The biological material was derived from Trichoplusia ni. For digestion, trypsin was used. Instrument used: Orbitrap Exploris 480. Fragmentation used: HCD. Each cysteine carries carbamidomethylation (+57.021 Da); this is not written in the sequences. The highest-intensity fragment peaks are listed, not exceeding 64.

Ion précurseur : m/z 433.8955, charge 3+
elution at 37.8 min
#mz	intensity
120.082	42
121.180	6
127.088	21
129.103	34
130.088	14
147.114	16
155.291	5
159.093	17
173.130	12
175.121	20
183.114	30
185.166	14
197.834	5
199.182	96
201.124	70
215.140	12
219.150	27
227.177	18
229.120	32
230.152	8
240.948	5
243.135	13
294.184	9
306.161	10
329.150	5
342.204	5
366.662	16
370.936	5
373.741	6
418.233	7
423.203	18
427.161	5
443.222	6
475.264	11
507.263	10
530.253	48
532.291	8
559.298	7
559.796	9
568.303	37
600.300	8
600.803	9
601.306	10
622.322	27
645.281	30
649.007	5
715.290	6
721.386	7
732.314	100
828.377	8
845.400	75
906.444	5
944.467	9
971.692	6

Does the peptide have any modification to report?
No.

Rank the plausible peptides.
LIEVLSDSHMR (99%)

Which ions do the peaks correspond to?
173.130 -> int. LS-CO; 175.121 -> y1; 183.114 -> int. LS-H2O; 199.182 -> a2; 201.124 -> int. LS; 215.140 -> int. IE-CO; 227.177 -> b2; 229.120 -> int. EV; 243.135 -> int. IE; 306.161 -> y2; 342.204 -> int. IEV; 366.662 -> y6^2; 423.203 -> y7^2; 427.161 -> int. SDSH; 443.222 -> y3; 530.253 -> y4; 645.281 -> y5; 715.290 -> y6-NH3; 732.314 -> y6; 828.377 -> y7-NH3; 845.400 -> y7; 944.467 -> y8

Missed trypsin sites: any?
No missed sites.

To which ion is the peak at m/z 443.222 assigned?
m/z: 443.222 | Ion: y3 | Description: the last 3 residues (HMR), charge 1+

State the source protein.
EIF-2-alpha kinase activator GCN1 (LOC113504678, A0A7E5WRW0), residues 1607 to 1617.

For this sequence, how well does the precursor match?
Since the calculated m/z is 433.8957, the error works out to -0.5 ppm.